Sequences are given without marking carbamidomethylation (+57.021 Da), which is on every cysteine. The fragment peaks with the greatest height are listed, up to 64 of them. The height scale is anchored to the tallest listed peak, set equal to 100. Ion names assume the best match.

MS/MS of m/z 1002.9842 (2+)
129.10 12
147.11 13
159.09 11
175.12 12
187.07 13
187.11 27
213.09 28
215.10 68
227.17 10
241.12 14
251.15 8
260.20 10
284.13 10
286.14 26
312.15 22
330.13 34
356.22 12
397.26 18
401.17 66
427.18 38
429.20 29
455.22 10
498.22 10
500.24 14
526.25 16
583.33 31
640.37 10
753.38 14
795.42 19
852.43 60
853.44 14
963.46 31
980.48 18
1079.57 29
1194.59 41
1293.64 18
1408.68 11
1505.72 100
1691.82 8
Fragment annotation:
| m/z | ion |
|---|---|
| 147.11 | y1 |
| 260.20 | y2 |
| 397.26 | y3 |
| 583.33 | y4 |
| 795.42 | y6 |
| 852.43 | y7 |
| 980.48 | y8 |
| 1079.57 | y9 |
| 1194.59 | y10 |
| 1293.64 | y11 |
| 1408.68 | y12 |
| 1505.72 | y13 |
| 753.38 | y13²⁺ |
| 1691.82 | y15 |
| 215.10 | b2 |
| 429.20 | b4 |
| 500.24 | b5 |
| 129.10 | y1-H2O |
| 963.46 | y8-NH3 |
| 187.11 | a2 |
| 187.07 | DA internal |
| 213.09 | PD internal |
| 251.15 | HL internal |
| 284.13 | DAP internal |
| 286.14 | VDA internal |
| 312.15 | PDV internal |
| 330.13 | DVD internal |
| 401.17 | DVDA internal |
| 427.18 | PDVD internal |
| 526.25 | PDVDV internal |
| 159.09 | immonium W |
Top candidate: VDVDAPDVDVQGPDWHLK
Estimated probability: 0.99
Lower-ranked matches: none close
Modified residues: none; Precursor mass error: -2.5 ppm; Cleavages seen: 15 of 17; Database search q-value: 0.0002; Protein match: AHNAK nucleoprotein (Ahnak, A0ABK0LFP9); Taxon: Rattus norvegicus; Measured neutral mass: 2003.954 Da; Order taken from the database: V1-D2, P13-D14

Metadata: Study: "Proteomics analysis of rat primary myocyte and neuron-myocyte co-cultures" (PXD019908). Sample source (organism): Rattus norvegicus. Recorded for this sample: material: neonatal cardiomyocyte and sympathetic neuron co-culture cells; treatment: co-culture with sympathetic stellate neurons. Proteins were subjected to digestion with trypsin. Spectra from Q Exactive.